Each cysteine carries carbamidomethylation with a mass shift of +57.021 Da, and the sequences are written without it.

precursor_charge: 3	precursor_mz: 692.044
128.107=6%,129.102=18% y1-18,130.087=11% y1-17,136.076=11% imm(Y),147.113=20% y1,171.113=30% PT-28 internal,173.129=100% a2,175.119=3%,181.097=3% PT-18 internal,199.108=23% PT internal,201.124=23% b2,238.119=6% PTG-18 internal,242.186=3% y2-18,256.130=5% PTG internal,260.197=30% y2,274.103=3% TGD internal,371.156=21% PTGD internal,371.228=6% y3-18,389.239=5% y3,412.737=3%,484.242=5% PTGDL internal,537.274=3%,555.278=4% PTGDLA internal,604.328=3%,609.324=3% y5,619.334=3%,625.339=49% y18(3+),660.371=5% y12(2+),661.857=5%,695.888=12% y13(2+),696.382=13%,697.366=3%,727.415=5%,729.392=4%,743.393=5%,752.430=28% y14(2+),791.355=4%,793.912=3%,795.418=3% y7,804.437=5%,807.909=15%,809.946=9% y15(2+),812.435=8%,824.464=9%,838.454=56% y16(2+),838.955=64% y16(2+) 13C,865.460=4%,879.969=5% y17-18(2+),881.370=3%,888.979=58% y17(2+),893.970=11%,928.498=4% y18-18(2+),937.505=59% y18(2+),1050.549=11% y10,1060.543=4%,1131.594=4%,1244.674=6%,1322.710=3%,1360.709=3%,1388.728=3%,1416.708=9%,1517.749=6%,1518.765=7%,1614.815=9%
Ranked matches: {"TVPTGDLALRPGTVSGYEIK": "confident, 99%"}
Calculated monoisotopic mass: 2073.1106 Da
Explained intensity: 80%
Cleavages seen: 13 of 19
Species: Homo sapiens
Measured neutral mass: 2073.110 Da

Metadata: The sample material stems from Homo sapiens. The study quantifies dehydroalanine and dehydrobutyrine modifications on human lens proteins as a function of donor age and age-related nuclear cataract. Lenses from donors of different age groups, with or without cataract, were dissected into regions and fractionated by solubility before label-free proteomics. The sample: material: lens fiber cells; extract: urea-insoluble fraction. Cleaved with trypsin. Instrument: Q Exactive (fragmentation by HCD).